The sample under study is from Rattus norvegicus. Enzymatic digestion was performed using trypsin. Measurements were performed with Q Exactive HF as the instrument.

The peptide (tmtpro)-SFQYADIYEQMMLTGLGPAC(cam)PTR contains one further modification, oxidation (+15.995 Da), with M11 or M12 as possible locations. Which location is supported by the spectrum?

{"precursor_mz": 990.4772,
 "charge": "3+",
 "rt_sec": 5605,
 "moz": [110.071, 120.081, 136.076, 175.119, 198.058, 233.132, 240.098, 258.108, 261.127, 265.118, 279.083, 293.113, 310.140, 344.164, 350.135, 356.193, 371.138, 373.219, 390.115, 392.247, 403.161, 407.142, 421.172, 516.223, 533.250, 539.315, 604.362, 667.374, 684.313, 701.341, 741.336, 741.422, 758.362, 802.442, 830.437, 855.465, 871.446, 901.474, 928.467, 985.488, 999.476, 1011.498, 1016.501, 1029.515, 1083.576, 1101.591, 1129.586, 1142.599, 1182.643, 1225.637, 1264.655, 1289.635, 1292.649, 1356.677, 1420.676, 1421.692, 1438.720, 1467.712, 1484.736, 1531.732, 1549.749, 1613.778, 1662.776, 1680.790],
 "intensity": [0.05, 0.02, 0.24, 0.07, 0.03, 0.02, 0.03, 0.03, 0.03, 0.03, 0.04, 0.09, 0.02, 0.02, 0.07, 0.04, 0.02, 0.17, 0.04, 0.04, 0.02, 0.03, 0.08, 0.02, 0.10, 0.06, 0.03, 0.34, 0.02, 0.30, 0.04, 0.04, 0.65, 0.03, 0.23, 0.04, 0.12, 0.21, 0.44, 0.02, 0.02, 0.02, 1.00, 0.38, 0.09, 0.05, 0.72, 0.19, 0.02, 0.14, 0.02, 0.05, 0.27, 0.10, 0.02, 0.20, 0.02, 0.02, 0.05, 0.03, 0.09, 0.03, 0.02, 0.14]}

Checked against y12 at 1289.635 and b11 at 1680.790: M12 fits, no fit for M11. site: M12 | peptide: (tmtpro)-SFQYADIYEQMM(ox)LTGLGPAC(cam)PTR.

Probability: 0.99
Fragment ions: 175.119 -> y1, 373.219 -> y3, 533.250 -> y4, 701.341 -> y6, 758.362 -> y7, 871.446 -> y8, 928.467 -> y9, 1029.515 -> y10, 1142.599 -> y11, 1289.635 -> y12, 1420.676 -> y13, 392.247 -> b1, 539.315 -> b2, 667.374 -> b3, 830.437 -> b4, 901.474 -> b5, 1016.501 -> b6, 1129.586 -> b7, 1292.649 -> b8, 1421.692 -> b9, 1549.749 -> b10, 1680.790 -> b11, 356.193 -> y3-NH3, 516.223 -> y4-NH3, 684.313 -> y6-NH3, 741.336 -> y7-NH3, 1011.498 -> y10-H2O, 1225.637 -> y12-CH4SO, 1356.677 -> y13-CH4SO, 1484.736 -> y14-CH4SO, 1613.778 -> y15-CH4SO, 999.476 -> b6-NH3, 1531.732 -> b10-H2O, 1662.776 -> b11-H2O, 802.442 -> a4, 1101.591 -> a7, 1264.655 -> a8, 233.132 -> internal M(ox)L-CO, 240.098 -> internal EQ-H2O, 258.108 -> internal EQ, 261.127 -> internal M(ox)L, 265.118 -> internal YE-CO, 279.083 -> internal MM(ox), 293.113 -> internal YE, 350.135 -> internal YAD, 403.161 -> internal YEQ-H2O, 407.142 -> internal QMM(ox), 421.172 -> internal YEQ, 120.081 -> imm. F, 136.076 -> imm. Y